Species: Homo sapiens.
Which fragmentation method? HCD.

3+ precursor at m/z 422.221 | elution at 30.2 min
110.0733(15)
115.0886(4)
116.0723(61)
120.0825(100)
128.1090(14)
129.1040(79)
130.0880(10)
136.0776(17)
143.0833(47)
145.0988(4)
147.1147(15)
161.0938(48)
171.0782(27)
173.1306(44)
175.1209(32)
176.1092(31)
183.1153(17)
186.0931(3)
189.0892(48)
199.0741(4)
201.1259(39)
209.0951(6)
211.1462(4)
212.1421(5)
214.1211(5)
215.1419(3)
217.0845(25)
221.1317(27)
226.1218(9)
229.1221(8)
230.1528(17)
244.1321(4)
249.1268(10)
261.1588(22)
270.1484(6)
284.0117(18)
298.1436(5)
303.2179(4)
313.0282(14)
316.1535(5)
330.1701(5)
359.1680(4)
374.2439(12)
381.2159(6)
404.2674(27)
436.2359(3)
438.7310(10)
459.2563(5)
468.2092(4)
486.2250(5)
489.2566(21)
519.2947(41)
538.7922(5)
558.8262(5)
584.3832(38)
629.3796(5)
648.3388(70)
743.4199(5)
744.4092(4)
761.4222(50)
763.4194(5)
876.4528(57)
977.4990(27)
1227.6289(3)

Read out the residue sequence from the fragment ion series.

The neutral mass of the precursor (m/z 422.221, 3+) is 1263.641 Da.

For the y series, read from the C-terminus and start from water plus a proton (19.018):
y1 175.1209: +156.1031 = R
y2 303.2179: +128.0970 = K
y3 404.2674: +101.0495 = T
y4 519.2947: +115.0273 = D
y5 648.3388: +129.0441 = E
y6 761.4222: +113.0834 = L/I
y7 876.4528: +115.0306 = D
y8 977.4990: +101.0462 = T
Delta (MH+ - last y): 287.15 = possibly M + R (order not shown)

What the steps support is [gap 287.15]TDLEDTKR; they leave the rest open. Leu and Ile weigh the same, so both are written L.

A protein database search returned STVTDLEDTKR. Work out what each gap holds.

Gap 287.15 -> STV (287.148)
Peptide mass: 1263.631 Da (calculated).

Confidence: secure, 99%
Ion assignments: a2 161.0938, b2-H2O 171.0782, y1 175.1209, b2 189.0892, b3-H2O 270.1484, int VTD-H2O 298.1436, y2 303.2179, int VTD 316.1535, int TDL 330.1701, y6^2+ 381.2159, y3 404.2674, y7^2+ 438.7310, b5-H2O 486.2250, y8^2+ 489.2566, y4 519.2947, y9^2+ 538.7922, y5 648.3388, y6-H2O 743.4199, y6 761.4222, y7 876.4528, y8 977.4990